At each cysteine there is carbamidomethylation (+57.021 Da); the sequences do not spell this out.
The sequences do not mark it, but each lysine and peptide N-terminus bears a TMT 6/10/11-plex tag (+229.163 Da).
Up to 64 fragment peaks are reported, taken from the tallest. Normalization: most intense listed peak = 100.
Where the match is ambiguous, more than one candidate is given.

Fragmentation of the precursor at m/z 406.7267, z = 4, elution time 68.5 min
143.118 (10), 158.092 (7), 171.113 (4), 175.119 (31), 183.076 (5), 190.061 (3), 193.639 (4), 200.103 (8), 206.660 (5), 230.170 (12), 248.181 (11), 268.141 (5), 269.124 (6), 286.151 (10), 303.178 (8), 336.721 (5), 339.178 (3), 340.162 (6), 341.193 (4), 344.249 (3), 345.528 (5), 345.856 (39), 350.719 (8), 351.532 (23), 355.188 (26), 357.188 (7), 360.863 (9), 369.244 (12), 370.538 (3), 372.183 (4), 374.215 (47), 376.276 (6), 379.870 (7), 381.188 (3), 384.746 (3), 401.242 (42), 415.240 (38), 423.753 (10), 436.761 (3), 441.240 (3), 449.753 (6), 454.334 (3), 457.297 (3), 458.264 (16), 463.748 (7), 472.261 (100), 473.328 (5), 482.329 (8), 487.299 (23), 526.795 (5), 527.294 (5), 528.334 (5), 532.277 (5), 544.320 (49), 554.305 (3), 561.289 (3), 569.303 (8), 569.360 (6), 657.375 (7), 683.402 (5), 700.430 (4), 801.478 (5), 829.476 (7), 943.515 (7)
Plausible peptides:
1) RLSNENHGIAQR, probability 99%
Error: -1.7 ppm; Explained intensity: 61%; Observed mass: 1622.878 Da; Stretches of unproven order: L2-N4
What each peak is:
  472.26 b6(2+)
  544.32 y5
  374.22 y3
  415.24 b5(2+)
  175.12 y1
  487.30 y4
  230.17 intact tag
  143.12 internal GI-28
  286.15 y2-17
  360.86 b7(3+)
  569.30 b8(2+)
  350.72 b4(2+)
  200.10 internal AQ
  482.33 b2-17
  303.18 y2
  463.75 b6-17(2+)
  158.09 y1-17
  379.87 b8(3+)
  943.52 b6
  357.19 y3-17
  829.48 b5
  569.36 b3-17
  527.29 y5-17
  532.28 b7-17(2+)
  683.40 b4-17
  801.48 a5
  341.19 y6(2+)
  171.11 internal GI
  700.43 b4
  193.64 b1(2+)
  441.24 b10(3+)

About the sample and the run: In terms of species, the sample is from Homo sapiens. Sample details: material: lung tissue; clinical group: never-smoker lung adenocarcinoma without EGFR or ALK alteration; extract: tryptic peptides, high-pH reversed-phase fraction, global proteome; fraction: 8. The digestion used trypsin. Instrument: Q Exactive, HCD.